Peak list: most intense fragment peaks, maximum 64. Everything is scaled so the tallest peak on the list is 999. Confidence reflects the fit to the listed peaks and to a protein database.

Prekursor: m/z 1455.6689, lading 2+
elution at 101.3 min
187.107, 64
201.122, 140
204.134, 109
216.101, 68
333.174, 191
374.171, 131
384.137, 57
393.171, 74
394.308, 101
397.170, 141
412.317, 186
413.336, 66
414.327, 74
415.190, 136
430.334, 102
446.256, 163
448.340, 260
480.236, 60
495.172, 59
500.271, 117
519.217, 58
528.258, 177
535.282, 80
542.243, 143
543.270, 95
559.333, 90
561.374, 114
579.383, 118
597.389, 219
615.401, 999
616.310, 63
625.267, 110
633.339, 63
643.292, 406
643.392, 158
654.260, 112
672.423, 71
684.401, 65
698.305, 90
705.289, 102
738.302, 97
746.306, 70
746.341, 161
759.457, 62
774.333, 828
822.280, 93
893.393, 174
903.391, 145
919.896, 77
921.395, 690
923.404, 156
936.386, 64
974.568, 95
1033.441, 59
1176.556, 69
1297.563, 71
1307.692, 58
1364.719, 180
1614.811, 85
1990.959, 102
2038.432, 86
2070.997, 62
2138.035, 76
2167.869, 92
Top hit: TPSELDMFPDYSYGWFNTSLLLEGK
Match probability: 98%
PTMs: none
Chemical formula: C135H192N28O42S
Explained intensity: 41%
Bond coverage: 12 of 24
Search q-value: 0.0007
Protein match: D-amino-acid oxidase (Dao, O35078)
Residues: 117-141
Taxon: Rattus norvegicus
Neutral mass: 2909.323 Da
Peaks accounted for: y2 at 204.134; y3 at 333.174; y4 at 446.256; y6 at 672.423; y7 at 759.457; y11 at 1307.692; y12 at 1364.719; y14 at 1614.811; b5 at 528.258; b6 at 643.292; b7 at 774.333; b8 at 921.395; y2-NH3 at 187.107; b4-H2O at 397.170; b8-H2O at 903.391; a5 at 500.271; a7 at 746.341; internal-PSELD at 542.243

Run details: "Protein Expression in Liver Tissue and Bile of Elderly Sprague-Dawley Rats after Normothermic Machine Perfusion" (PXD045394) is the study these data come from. Organism(s): Rattus norvegicus. The digest was prepared with trypsin. The experiment used impact II as its mass spectrometer.